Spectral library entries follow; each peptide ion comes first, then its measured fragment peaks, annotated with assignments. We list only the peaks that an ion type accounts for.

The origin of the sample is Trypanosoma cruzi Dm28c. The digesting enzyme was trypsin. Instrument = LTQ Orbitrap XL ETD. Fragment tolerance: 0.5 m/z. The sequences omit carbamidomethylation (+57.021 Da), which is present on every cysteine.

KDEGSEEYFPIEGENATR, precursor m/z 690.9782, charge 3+
347.2 5 y3
493.9 100 y9^2+
534.3 9 b9-H2O^2+
543.4 13 b9^2+
567.6 24 y10^2+
590.3 12 y5
591.8 15 b10^2+
630.4 8 y6-NH3
646.3 11 b6
647.4 64 y6
713.2 17 b12^2+ or y12^2+
775.4 11 b7
776.5 37 y7
777.5 12 y7 13C
898.4 6 b16^2+
938.4 26 b8
939.4 5 b8 13C
986.5 29 y9
987.5 13 y9 13C
1085.6 57 b9
1086.5 14 b9 13C
Estimated probability: 99%